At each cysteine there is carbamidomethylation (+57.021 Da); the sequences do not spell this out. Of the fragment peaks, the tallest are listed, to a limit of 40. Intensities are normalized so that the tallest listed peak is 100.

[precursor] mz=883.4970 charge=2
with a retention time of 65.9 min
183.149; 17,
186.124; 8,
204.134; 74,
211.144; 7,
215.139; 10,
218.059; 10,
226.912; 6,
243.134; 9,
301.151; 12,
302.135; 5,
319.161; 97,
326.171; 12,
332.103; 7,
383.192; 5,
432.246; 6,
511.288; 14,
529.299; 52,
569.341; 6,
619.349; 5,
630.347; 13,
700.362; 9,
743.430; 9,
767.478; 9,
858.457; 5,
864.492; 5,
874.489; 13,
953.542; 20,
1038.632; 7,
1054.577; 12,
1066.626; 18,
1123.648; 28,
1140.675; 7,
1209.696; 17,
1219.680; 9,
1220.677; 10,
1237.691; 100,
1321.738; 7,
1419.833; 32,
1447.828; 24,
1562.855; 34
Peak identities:
204.134	y2
319.161	y3
432.246	y4
529.299	y5
700.362	y7
243.134	b2
569.341	b5
767.478	b7
953.542	b9
1066.626	b10
1123.648	b11
1237.691	b12
619.349	b12(2+)
1447.828	b14
1562.855	b15
186.124	y2-H2O
301.151	y3-H2O
302.135	y3-NH3
511.288	y5-H2O
864.492	b8-H2O
1219.680	b12-H2O
215.139	a2
1038.632	a10
1209.696	a12
1419.833	a14
874.489	prec-H2O(2+)
183.149	internal PI-CO
211.144	internal PI
326.171	internal PID
383.192	internal PIDG
1220.677	b12-H2O 13C
Hits:
* ELLGRVVDALGNPIDGK 99%
Elemental formula: C77H132N22O25 | Precursor error: +3.4 ppm | Measured neutral mass: 1764.979 Da | Termini: one end was not made by the enzyme

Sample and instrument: Digestion: trypsin. Mass spectrometer Orbitrap Exploris 480, fragmentation HCD.